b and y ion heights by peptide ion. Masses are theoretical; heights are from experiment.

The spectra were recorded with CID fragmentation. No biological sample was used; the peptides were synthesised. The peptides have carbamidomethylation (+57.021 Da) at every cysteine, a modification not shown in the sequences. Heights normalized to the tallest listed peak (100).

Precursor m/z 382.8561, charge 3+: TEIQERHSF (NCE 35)
166.086 1 y1
195.592 1 y3 2+
231.098 13 b2
253.118 2 y2
273.643 1 y4 2+
338.164 1 y5 2+
344.182 1 b3
390.177 1 y3
402.193 3 y6 2+
447.725 2 b7 2+
458.735 100 y7 2+
472.240 1 b4
491.241 3 b8 2+
523.257 17 y8 2+
546.278 1 y4
601.283 1 b5
675.321 1 y5
757.384 1 b6
803.379 1 y6
894.443 1 b7

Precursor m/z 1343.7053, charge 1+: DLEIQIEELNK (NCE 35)
374.240 1 y3
471.245 16 b4
503.282 29 y4
599.304 27 b5
632.325 43 y5
712.388 46 b6
745.409 36 y6
841.430 44 b7
873.468 21 y7
970.473 100 b8
986.552 57 y8
1083.557 51 b9
1115.594 22 y9
1197.600 8 b10
1228.678 79 y10

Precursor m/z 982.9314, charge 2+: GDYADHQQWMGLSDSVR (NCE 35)
336.119 1 b3
361.219 46 y3
407.156 1 b4
458.183 7 b8 2+
476.246 2 y4
522.183 1 b5
551.223 2 b9 2+
563.278 26 y5
645.254 2 b11 2+
659.242 7 b6
676.362 9 y6
722.344 4 y12 2+
733.384 1 y7
745.312 7 b13 2+
787.301 8 b7
815.376 3 y14 2+
846.341 100 b15 2+
864.424 1 y8
915.359 5 b8
954.421 16 y16 2+
1050.504 3 y9
1101.438 1 b9
1178.562 1 y10
1232.479 1 b10
1289.500 2 b11
1402.584 2 b12
1443.680 1 y12
1489.616 1 b13
1558.707 1 y13
1604.643 43 b14
1790.744 48 b16
1792.807 15 y15

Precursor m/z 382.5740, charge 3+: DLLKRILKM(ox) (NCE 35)
166.053 9 y1
204.120 1 y3 2+
229.118 12 b2
294.148 2 y2
313.703 3 b5 2+
338.712 10 y5 2+
342.202 2 b3
370.245 1 b6 2+
402.760 34 y6 2+
407.232 2 y3
426.787 1 b7 2+
459.302 100 y7 2+
470.297 1 b4
490.834 14 b8 2+
515.844 5 y8 2+
520.316 5 y4
626.398 1 b5
676.417 1 y5
739.482 1 b6
804.512 1 y6
852.567 1 b7

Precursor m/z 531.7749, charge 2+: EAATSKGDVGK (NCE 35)
147.113 1 y1
201.087 2 b2
204.134 1 y2
238.129 1 y5 2+
272.124 3 b3
302.177 1 y6 2+
303.203 1 y3
323.164 1 b7 2+
373.172 1 b4
380.677 1 b8 2+
396.217 100 y8 2+
418.230 1 y4
430.211 1 b9 2+
431.735 10 y9 2+
460.204 2 b5
467.254 8 y10 2+
475.251 2 y5
588.299 1 b6
603.346 1 y6
645.320 1 b7
690.378 1 y7
760.347 1 b8
791.426 21 y8
859.416 1 b9
862.463 3 y9
916.437 2 b10
933.500 1 y10

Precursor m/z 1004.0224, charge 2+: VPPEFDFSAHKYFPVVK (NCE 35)
294.181 1 b3
345.250 1 y3
423.224 3 b4
442.302 44 y4
509.298 1 y8 2+
544.816 1 y9 2+
564.261 1 b10 2+
570.292 7 b5
588.332 2 y10 2+
589.371 17 y5
628.309 1 b11 2+
661.866 3 y11 2+
685.319 23 b6
709.841 1 b12 2+
719.380 5 y12 2+
752.434 29 y6
783.375 17 b13 2+
792.914 12 y13 2+
832.388 32 b7
857.435 8 y14 2+
880.529 20 y7
881.435 100 b15 2+
919.420 6 b8
990.457 10 b9
1017.588 17 y8
1088.625 11 y9
1127.516 20 b10
1175.657 21 y10
1255.611 20 b11
1322.726 37 y11
1418.674 8 b12
1437.753 18 y12
1565.742 56 b13
1584.821 9 y13
1662.795 2 b14
1713.864 6 y14
1761.864 2 b15
1810.916 32 y15
1860.932 1 b16
1907.969 1 y16

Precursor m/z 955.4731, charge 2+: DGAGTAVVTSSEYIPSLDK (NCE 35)
301.114 1 b4
375.224 3 y3
402.162 1 b5
462.256 1 y4
473.199 6 b6
526.269 5 y9 2+
559.309 32 y5
569.785 2 y10 2+
572.267 4 b7
620.309 3 y11 2+
671.336 5 b8
672.393 6 y6
719.377 4 y13 2+
772.384 5 b9
805.420 7 y15 2+
833.930 5 y16 2+
835.456 10 y7
859.416 7 b10
869.449 7 y17 2+
897.960 16 y18 2+
946.448 100 b11
964.499 2 y8
1051.531 11 y9
1075.490 3 b12
1138.563 15 y10
1238.554 4 b13
1239.610 13 y11
1338.679 15 y12
1351.638 23 b14
1437.747 4 y13
1448.690 3 b15
1535.722 3 b16
1609.832 1 y15
1648.807 4 b17
1666.853 1 y16
1737.891 1 y17
1763.833 3 b18

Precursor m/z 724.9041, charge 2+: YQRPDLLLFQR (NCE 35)
292.129 6 b2
303.178 2 y2
330.659 1 b5 2+
387.201 1 b6 2+
395.253 1 y6 2+
443.743 1 b7 2+
448.230 21 b3
450.246 7 y3
500.285 2 b8 2+
501.293 1 y8 2+
545.283 1 b4
563.330 10 y4
573.819 2 b9 2+
579.343 6 y9 2+
637.848 1 b10 2+
643.372 5 y10 2+
660.310 99 b5
676.414 8 y5
773.394 6 b6
789.498 100 y6
886.478 14 b7
904.525 4 y7
999.562 23 b8
1001.578 76 y8
1146.631 11 b9
1157.679 1 y9
1274.689 13 b10
1285.738 1 y10

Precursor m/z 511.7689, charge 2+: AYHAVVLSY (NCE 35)
182.081 52 y1
222.106 1 b4 2+
235.108 1 b2
269.113 82 y2
321.174 1 b6 2+
372.167 3 b3
377.716 3 b7 2+
382.197 23 y3
421.232 42 b8 2+
443.204 2 b4
476.250 2 y8 2+
481.266 19 y4
542.272 21 b5
580.334 2 y5
641.341 38 b6
651.371 2 y6
754.425 100 b7
788.430 1 y7
841.457 87 b8
951.493 1 y8

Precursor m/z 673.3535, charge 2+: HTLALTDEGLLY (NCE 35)
182.081 1 y1
239.114 1 b2
295.165 14 y2
319.187 1 b6 2+
352.198 1 b3
408.249 1 y3
423.235 1 b4
441.222 1 b8 2+
465.271 1 y4
469.733 7 b9 2+
526.275 48 b10 2+
536.319 9 b5
582.817 100 b11 2+
594.313 1 y5
637.367 3 b6
709.340 2 y6
752.394 2 b7
810.388 6 y7
881.436 3 b8
923.472 1 y8
938.458 13 b9
994.509 1 y9
1051.542 54 b10
1107.593 1 y10
1164.626 7 b11
1208.641 1 y11

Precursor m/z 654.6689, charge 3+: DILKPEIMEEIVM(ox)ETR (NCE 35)
229.118 8 b2
276.167 34 y2
284.179 1 b5 2+
326.160 19 y5 2+
342.202 10 b3
382.702 15 y6 2+
405.209 42 y3
405.242 42 b7 2+
447.223 6 y7 2+
470.297 16 b4
511.745 9 y8 2+
535.284 27 b9 2+
552.245 100 y4
567.350 2 b5
577.265 11 y9 2+
599.805 56 b10 2+
633.807 54 y10 2+
651.313 1 y5
656.347 2 b11 2+
696.393 5 b6
698.328 1 y11 2+
705.881 59 b12 2+
746.855 7 y12 2+
764.397 38 y6
779.399 32 b13 2+
809.477 32 b7
810.902 18 y13 2+
843.920 21 b14 2+
867.444 35 y14 2+
893.440 23 y7
894.444 64 b15 2+
940.517 25 b8
1022.482 10 y8
1069.560 13 b9
1153.523 1 y9
1198.602 48 b10
1266.607 1 y10
1311.687 11 b11
1395.649 1 y11
1410.755 2 b12
1557.790 1 b13